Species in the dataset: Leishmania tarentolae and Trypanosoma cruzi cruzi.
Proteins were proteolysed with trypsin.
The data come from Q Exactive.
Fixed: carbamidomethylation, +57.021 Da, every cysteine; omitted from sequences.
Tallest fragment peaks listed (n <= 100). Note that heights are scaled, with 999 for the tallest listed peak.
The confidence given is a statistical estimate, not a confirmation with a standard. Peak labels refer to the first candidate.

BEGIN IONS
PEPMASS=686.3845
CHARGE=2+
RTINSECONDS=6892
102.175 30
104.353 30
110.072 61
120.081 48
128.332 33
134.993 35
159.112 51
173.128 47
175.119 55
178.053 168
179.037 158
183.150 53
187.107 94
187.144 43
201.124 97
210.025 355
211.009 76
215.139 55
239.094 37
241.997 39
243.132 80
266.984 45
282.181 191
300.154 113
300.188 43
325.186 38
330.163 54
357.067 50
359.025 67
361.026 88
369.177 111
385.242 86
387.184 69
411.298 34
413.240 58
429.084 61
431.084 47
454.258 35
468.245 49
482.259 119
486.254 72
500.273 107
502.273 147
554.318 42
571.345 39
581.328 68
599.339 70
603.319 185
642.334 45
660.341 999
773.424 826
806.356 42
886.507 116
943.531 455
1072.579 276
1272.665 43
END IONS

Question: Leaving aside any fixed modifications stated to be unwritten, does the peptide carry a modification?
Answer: No.

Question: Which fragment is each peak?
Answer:
159.112	a2
173.128	internal-SL-CO
175.119	y1
187.107	b2
201.124	internal-SL
215.139	internal-LE-CO
243.132	internal-LE
282.181	b3-H2O
300.154	internal-LEG
300.188	b3
330.163	internal-SLE
385.242	internal-IIGT
387.184	internal-SLEG
413.240	internal-LEGI
468.245	b5-H2O
486.254	b5
502.273	y6
571.345	a6
581.328	b6-H2O
599.339	b6
603.319	y7
642.334	y8-H2O
660.341	y8
773.424	y9
886.507	y10
943.531	y11
1072.579	y12

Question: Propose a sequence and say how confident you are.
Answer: {"VSLEGIIGTGGGVGR": "confident"}

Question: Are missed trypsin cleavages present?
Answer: The peptide contains none.

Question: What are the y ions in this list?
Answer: y1, y6, y7, y8, y9, y10, y11 and y12.

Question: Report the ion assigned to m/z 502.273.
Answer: At m/z 502.273 the ion is y6, which denotes the last 6 residues (GGGVGR), charge 1+.

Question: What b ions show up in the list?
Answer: b2, b3, b5 and b6.